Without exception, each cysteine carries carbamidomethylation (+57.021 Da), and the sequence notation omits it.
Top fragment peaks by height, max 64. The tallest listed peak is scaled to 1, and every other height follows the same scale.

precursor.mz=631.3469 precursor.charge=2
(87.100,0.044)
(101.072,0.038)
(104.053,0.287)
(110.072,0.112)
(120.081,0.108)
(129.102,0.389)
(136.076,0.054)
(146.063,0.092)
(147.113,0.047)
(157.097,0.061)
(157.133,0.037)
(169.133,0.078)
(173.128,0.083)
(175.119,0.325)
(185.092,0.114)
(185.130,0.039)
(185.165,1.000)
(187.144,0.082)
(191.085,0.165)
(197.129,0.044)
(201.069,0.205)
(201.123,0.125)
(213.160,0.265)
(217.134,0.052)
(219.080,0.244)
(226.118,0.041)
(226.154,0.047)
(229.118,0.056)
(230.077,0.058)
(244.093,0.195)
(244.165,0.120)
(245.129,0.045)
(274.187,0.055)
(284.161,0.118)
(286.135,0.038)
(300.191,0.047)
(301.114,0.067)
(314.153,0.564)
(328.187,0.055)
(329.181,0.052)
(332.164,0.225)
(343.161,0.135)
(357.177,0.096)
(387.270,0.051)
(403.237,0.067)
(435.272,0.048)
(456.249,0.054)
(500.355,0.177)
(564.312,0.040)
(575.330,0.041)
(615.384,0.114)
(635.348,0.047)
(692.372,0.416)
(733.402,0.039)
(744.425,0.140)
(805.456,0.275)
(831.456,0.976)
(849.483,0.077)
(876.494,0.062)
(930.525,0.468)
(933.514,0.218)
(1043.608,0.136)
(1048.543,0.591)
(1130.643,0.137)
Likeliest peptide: MSLVSEDILVR (confidence 99%)
Formula: C54H96N14O18S; Calculated mass: 1260.6748 Da; Error: +3.5 ppm; Explained intensity: 45%; Backbone bonds with an ion: 10 of 10; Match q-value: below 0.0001; Taxon: Myxococcus xanthus; Order taken from the database: none
Fragment ions:
ion	m/z
y1 +R	175.119
y2 +V	274.187
y3 +L	387.270
y4 +I	500.355
y5 +D	615.384
y6 +E	744.425
y7 +S	831.456
y8 +V	930.525
y9 +L	1043.608
y10 +S	1130.643
b2 +MS	219.080
b3 +L	332.164
b2-H2O	201.069
b3-H2O	314.153
a2	191.085
int. SL-CO	173.128
int. SL	201.123
int. DI	229.118
int. SLV	300.191
immonium M	104.053
Another precursor seems to contribute: VIDGAIGAEFLR [z=2] - b2 213.160, b3 328.187, y3 435.272, b5 456.249, y4 564.312, y5 635.348, y6 692.372, y7 805.456, y8 876.494, y9 933.514, y10 1048.543

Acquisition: Source organism: Myxococcus xanthus DK 1622. Sample details: strain: DK1622 derivative. The enzyme used for digestion was trypsin. Spectra were acquired on Q Exactive.